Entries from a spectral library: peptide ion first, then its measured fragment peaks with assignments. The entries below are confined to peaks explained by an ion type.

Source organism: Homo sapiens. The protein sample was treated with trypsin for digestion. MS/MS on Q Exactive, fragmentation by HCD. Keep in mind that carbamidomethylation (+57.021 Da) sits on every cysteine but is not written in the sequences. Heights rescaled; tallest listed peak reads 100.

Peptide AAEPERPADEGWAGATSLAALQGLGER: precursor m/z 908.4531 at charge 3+
143.083  32 "b2"; 159.093  100 "immonium W"; 175.120  55 "y1"; 212.104  11 "internal GAT-H2O"; 230.116  11 "internal GAT"
272.126  11 "b3"; 361.187  17 "y3"; 383.204  16 "internal PER"; 531.293  59 "y5"; 642.324  23 "y6-NH3"
654.325  23 "b6"; 655.304  23 "b12++"; 659.356  24 "y6"; 666.326  22 "internal PERPAD"; 690.819  24 "b13++"
719.326  35 "b14++"; 754.845  20 "b15++"; 772.439  28 "y7"; 796.369  17 "b16-H2O++"; 822.420  17 "b8"
843.477  56 "y8"; 896.421  11 "b18-H2O++"; 914.512  75 "y9"; 937.445  43 "b9"; 1027.609  22 "y10"
1066.483  21 "b10"; 1114.643  38 "y11"; 1123.508  44 "b11"; 1215.681  26 "y12"; 1309.587  29 "b12"
1343.741  18 "y14"; 1380.628  36 "b13"; 1437.648  14 "b14"; 1438.650  15 "b14 M+1"; 1508.675  20 "b15"
Assignment confidence: confident, 99%

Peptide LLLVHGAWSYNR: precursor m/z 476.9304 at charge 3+
136.076  18 "immonium Y"; 158.093  6 "y1-NH3"; 159.092  13 "immonium W"; 175.119  25 "y1"; 195.088  17 "internal HG"
199.181  71 "a2"; 209.141  4 "internal VH-CO"; 227.175  27 "b2"; 237.135  14 "internal VH"; 266.125  9 "internal HGA"
272.135  6 "y2-NH3"; 289.163  5 "y2"; 294.156  3 "internal VHG"; 350.219  16 "internal LVH"; 407.240  6 "internal LVHG"
452.222  11 "y3"; 463.303  3 "internal LLVH"; 486.727  6 "y8-H2O++"; 495.731  86 "y8++"; 539.254  27 "y4"
545.266  10 "y9++"; 601.806  10 "y10++"; 658.348  8 "y11++"; 658.852  8 "y11++ M+1"; 725.337  27 "y5"
796.375  25 "y6"; 835.381  3 "y7-H2O"; 836.373  4 "y7-NH3"; 853.395  100 "y7"; 973.435  3 "y8-NH3"
990.453  30 "y8"; 1089.526  7 "y9"
Assignment confidence: confident, 99%